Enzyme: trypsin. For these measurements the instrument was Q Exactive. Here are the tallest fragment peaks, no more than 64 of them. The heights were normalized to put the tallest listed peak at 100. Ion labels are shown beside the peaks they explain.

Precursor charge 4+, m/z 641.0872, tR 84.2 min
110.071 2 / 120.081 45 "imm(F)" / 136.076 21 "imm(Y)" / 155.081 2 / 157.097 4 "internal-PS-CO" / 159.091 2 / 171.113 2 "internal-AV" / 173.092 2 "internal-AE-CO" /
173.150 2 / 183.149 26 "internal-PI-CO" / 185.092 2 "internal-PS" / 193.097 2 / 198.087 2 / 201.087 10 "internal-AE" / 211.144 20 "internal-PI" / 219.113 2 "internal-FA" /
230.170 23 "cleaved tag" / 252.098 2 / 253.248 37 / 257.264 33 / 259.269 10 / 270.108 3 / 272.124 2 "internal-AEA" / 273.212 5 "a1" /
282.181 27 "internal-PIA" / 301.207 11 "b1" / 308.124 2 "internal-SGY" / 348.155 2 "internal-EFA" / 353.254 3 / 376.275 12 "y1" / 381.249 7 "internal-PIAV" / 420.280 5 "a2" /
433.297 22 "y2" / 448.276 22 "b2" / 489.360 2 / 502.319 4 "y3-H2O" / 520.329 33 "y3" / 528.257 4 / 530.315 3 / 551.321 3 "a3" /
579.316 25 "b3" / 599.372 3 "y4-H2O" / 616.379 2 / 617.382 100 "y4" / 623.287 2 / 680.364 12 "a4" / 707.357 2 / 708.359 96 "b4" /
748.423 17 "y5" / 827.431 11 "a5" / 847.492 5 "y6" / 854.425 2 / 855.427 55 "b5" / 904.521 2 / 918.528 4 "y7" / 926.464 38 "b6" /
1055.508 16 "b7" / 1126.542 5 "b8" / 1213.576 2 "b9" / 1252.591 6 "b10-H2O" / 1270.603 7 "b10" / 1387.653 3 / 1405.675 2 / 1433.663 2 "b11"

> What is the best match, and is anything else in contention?
[TMT6plex]-AFMEFAEASGYPIAVMPSGK[TMT6plex]
Estimated confidence: 0.99
Could also be: none close

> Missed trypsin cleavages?
No missed sites.

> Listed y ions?
y1, y2, y3, y4, y5, y6 and y7.

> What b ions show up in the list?
b1, b2, b3, b4, b5, b6, b7, b8, b9, b10 and b11.

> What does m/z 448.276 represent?
The peak at m/z 448.276 is the ion b2, which here means the first 2 residues (AF), charge 1+.